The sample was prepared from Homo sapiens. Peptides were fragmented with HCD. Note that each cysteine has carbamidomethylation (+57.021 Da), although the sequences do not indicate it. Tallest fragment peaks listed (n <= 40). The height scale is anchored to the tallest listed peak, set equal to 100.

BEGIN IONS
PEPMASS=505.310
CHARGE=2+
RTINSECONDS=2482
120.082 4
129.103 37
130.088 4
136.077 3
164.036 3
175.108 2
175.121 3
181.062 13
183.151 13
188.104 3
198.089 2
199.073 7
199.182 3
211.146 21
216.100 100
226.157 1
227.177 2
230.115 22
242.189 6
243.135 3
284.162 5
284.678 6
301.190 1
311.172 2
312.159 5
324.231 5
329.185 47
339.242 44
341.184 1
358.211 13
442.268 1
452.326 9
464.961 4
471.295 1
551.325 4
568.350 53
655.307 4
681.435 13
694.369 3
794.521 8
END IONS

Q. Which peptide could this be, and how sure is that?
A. SQLLPLKPN
Est. probability: 0.99

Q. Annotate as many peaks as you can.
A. 216.100: b2, 568.350: y5, 329.185: b3, 339.242: int PLK, 230.115: y2, 211.146: int LP, 681.435: y6, 183.151: int LP-CO, 358.211: y3, 452.326: int LPLK, 794.521: y7, 199.073: b2-NH3, 242.189: int LK, 284.678: y5^2+, 324.231: int LLP, 312.159: b3-NH3, 551.325: y5-NH3, 199.182: int LL-CO, 188.104: a2, 198.089: b2-H2O, 311.172: b3-H2O, 227.177: int LL, 341.184: y3-NH3, 471.295: y4, 442.268: b4, 226.157: int KP, 301.190: a3